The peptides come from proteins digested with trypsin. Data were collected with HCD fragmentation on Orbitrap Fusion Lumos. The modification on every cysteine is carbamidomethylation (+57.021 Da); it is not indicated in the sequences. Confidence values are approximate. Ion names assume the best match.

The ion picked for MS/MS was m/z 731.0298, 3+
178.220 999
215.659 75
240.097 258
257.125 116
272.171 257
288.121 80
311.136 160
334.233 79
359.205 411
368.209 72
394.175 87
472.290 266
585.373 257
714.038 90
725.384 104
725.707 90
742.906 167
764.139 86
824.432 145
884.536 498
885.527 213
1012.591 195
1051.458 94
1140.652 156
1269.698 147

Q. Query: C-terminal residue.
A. Arginine, symbol R.

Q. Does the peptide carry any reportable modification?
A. Yes. Mods: a diglycine remnant of ubiquitin on K13.

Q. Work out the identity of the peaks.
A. 272.17: y_2; 359.21: y_3; 472.29: y_4; 585.37: y_5; 884.54: y_7; 1012.59: y_8; 1140.65: y_9; 1269.70: y_10; 742.91: y_12²⁺; 824.43: y_13²⁺; 257.13: b_2; 240.10: b_2-NH3; 311.14: b_3-NH3; 288.12: internal ATD

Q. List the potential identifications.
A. QQATDYSQEQQGK(+114.04)LLSPR (99%)